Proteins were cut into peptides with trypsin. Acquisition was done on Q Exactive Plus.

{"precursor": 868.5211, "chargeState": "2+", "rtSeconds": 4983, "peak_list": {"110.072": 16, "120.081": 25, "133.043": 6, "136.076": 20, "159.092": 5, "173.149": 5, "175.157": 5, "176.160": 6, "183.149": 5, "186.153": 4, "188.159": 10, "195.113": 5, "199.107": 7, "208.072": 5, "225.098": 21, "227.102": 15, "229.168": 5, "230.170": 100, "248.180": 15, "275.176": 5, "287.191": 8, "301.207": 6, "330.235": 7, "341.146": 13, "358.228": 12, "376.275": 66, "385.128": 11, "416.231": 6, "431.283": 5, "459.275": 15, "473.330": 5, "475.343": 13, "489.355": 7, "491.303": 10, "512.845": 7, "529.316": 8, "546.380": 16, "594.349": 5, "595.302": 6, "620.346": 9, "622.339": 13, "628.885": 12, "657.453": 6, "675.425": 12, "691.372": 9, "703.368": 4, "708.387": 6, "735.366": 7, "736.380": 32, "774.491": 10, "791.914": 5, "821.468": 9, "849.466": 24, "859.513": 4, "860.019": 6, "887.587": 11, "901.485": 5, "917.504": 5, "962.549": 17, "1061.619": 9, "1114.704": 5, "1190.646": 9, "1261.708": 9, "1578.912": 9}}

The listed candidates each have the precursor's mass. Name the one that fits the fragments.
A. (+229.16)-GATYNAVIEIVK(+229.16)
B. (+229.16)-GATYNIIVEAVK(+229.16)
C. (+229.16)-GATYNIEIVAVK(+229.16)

Answer: B

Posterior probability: 99%
Explained peaks:
- imm. Y, 136.08
- tag ion, 230.17
- b1+, 287.19
- a2+, 330.24
- b2+, 358.23
- y1+, 376.28
- a3+, 431.28
- b3+, 459.28
- y2+, 475.34
- y3+, 546.38
- b4+, 622.34
- y4+, 675.43
- a5+, 708.39
- b5+, 736.38
- y5+, 774.49
- a6+, 821.47
- b6+, 849.47
- precursor-H2O++, 859.51
- precursor-H2O++ isotope, 860.02
- b7+, 962.55
- b8+, 1061.62
- y8+, 1114.70
- b10+, 1261.71